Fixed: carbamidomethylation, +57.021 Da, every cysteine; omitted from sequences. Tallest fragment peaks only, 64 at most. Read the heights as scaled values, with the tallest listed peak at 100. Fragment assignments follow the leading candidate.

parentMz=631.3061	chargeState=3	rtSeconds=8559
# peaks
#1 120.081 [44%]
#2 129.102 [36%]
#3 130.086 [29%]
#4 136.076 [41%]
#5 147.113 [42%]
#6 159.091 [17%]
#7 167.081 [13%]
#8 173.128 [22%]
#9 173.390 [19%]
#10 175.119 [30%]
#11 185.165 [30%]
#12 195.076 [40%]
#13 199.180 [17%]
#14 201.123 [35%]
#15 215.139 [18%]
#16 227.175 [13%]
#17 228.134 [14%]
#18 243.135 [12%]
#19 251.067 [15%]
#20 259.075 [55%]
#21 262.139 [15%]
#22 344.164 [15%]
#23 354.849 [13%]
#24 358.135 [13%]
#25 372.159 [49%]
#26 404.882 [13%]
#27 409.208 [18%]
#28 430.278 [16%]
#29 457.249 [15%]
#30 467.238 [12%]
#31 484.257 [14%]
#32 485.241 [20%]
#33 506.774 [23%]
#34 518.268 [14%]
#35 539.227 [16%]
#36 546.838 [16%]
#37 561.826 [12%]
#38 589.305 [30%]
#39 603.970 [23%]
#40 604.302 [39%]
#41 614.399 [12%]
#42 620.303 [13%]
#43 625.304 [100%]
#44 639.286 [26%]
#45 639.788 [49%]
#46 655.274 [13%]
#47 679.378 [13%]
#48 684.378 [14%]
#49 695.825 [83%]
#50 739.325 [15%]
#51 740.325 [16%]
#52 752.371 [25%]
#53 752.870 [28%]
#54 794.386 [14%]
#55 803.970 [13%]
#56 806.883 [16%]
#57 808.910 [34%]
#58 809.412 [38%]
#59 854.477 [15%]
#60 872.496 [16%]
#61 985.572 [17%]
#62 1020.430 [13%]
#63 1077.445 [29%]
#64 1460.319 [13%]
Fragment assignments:
625.30: p-H2O+++
695.83: y13++
259.08: b2-NH3
372.16: b3-NH3
120.08: imm. F
147.11: y1
809.41: y15++ M+1
129.10: y1-H2O
201.12: internal LS
808.91: y15++
1077.45: y10
130.09: y1-NH3
752.87: y14++ M+1
639.29: y12++
752.37: y14++
173.13: internal LS-CO
485.24: b4-NH3
409.21: y3
199.18: internal LL-CO
539.23: y10++
872.50: b8
262.14: y2
854.48: b8-H2O
684.38: b6-H2O
484.26: b4-H2O
1020.43: y9
227.18: internal LL
Likeliest peptide: QM(ox)LLLSLGTGTNSEFDK plus a sodium ion in place of a proton (+21.982 Da), site not determined (90%)
Precursor neutral mass: 1890.896 Da

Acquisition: Recorded for this sample: organism: human gut microbiota; material: fecal microbes (stool). Enzyme used for proteolysis: trypsin. Instrument used: Orbitrap Fusion. Fragmentation used: HCD.